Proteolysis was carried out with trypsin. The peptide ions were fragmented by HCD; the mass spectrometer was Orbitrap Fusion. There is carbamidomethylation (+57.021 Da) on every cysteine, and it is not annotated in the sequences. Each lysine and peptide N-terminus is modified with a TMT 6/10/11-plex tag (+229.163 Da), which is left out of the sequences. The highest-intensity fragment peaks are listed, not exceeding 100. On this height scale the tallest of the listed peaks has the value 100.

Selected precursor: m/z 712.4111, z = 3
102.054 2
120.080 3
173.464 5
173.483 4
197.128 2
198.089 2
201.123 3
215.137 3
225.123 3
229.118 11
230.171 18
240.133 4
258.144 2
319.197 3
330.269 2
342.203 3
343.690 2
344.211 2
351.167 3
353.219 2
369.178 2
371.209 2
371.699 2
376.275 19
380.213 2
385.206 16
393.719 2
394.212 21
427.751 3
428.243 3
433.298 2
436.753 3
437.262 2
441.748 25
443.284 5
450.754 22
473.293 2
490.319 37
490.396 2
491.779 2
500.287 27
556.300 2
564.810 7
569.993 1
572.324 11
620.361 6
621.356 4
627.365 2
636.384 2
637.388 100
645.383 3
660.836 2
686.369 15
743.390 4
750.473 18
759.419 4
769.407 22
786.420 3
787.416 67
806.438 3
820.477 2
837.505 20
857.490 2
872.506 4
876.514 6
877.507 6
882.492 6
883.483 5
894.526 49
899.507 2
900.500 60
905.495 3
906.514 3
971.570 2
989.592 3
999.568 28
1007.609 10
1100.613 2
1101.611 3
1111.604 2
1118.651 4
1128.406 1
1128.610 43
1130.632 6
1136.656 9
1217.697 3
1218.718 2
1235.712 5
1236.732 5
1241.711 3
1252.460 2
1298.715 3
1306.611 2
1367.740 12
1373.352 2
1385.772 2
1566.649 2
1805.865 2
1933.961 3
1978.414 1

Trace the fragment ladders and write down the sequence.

A neutral mass of 2134.211 Da follows from the precursor at m/z 712.4111 with charge 3+.

The y series goes from the C-terminus, and its starting value is water plus a proton (19.018):
y1 376.275: +357.257 = K(+229.16)
y2 490.319: +114.044 = N
y3 637.388: +147.069 = F
y4 750.473: +113.085 = L/I
y5 837.505: +87.032 = S
y6 894.526: +57.021 = G
y7 1007.609: +113.083 = L/I
y8 1136.656: +129.047 = E
y9 1235.712: +99.056 = V
Subtract the last y ion from the whole peptide (MH+): 899.51 = a gap, left open

b ladder from the N-terminus, baseline proton = 1.007:
b1 344.211: +343.204 = N with the terminal +229.16
b2 443.284: +99.073 = V
b3 572.324: +129.040 = E
b4 686.369: +114.045 = N
b5 787.416: +101.047 = T
b6 900.500: +113.084 = L/I
b7 999.568: +99.068 = V
b8 1128.610: +129.042 = E
b10 1298.715: +170.105 = a gap (could be A + V, or G + L/I, in either order)

Record: peptide NVENTIVELGSIFNK, matched; mass 2134.204 Da, calculated. The steps do not tell L from I, so the letters chosen there are not shown by the ladders.

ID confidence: 99%
What each peak is: y3 (637.39); b5 (787.42); b6 (900.50); y6 (894.53); b8 (1128.61); y2 (490.32); b7 (999.57); b5-18 (769.41); y5 (837.51); y1 (376.28); intact tag (230.17); y4 (750.47); b4 (686.37); b11-18 (1367.74); b3 (572.32); int VE (229.12); y7 (1007.61); y8 (1136.66); b6-18 (882.49); y6-17 (877.51); y6-18 (876.51); y3-17 (620.36); y9 (1235.71); b2 (443.28); a5 (759.42); a6 (872.51); int LGS-18 (240.13); y8-18 (1118.65); int SI (201.12); y7-18 (989.59); y3^2 (319.20); a8 isotope (1101.61); immonium F (120.08); int IVE (342.20); b10 (1298.72); int LGS (258.14); y5-17 (820.48); immonium E (102.05); a8 (1100.61); y2-17 (473.29); b1 (344.21); a7 (971.57)